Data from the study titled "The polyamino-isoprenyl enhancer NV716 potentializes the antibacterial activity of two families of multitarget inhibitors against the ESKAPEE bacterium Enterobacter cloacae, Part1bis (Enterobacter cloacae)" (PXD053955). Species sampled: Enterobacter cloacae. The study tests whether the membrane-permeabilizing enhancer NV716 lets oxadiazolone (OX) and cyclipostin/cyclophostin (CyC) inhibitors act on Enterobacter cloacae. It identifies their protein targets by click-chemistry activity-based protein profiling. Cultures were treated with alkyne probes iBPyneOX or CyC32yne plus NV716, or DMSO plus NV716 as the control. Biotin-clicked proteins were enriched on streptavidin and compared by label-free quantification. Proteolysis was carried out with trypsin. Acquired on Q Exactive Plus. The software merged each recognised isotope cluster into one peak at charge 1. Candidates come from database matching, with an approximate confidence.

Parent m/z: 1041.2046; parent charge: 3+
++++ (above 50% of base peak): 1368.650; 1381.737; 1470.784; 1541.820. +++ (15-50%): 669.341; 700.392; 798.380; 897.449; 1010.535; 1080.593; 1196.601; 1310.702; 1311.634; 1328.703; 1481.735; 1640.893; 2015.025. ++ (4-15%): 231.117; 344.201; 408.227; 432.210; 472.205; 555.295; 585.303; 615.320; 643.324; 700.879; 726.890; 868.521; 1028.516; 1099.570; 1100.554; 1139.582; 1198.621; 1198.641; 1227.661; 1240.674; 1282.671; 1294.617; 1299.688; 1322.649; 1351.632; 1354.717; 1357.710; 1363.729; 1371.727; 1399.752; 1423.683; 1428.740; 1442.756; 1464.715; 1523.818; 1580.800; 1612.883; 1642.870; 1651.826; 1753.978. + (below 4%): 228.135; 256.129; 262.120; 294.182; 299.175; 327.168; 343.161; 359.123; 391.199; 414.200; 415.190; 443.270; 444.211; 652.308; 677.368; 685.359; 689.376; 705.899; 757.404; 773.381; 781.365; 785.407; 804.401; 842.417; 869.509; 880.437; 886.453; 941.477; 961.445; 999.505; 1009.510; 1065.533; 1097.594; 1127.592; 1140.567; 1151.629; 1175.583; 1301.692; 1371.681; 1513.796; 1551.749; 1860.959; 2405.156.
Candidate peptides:
#1 MVLVTRPAPDFTAAAVLGN(deam)GEIVENFNFK [98%]
Modifications: deamidation on N19 | Formula: C142H221N35O42S | Precursor error: -1.1 ppm | Matched intensity: 68% | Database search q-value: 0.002 | Measured neutral mass: 3120.592 Da
Peaks accounted for: b2 = 231.117; internal NF = 262.120; y2 = 294.182; internal VEN = 343.161; b3 = 344.201; internal GN(deam)GE = 359.123; y3-NH3 = 391.199; y3 = 408.227; b4 = 443.270; y4 = 555.295; y5-NH3 = 652.308; y5 = 669.341; b14-H2O++ = 726.890; y6 = 798.380; y7 = 897.449; y8 = 1010.535; b10 = 1080.593; y9 = 1139.582; y10 = 1196.601; b11 = 1227.661; b12-H2O = 1310.702; y11 = 1311.634; b12 = 1328.703; y12-NH3 = 1351.632; b26++ = 1357.710; y12 = 1368.650; b13-H2O = 1381.737; b13 = 1399.752; y13-NH3 = 1464.715; b14 = 1470.784; y13 = 1481.735; b15-H2O = 1523.818; b15 = 1541.820; y14 = 1580.800; b16 = 1640.893; y15 = 1651.826; b17 = 1753.978; y23-NH3 = 2405.156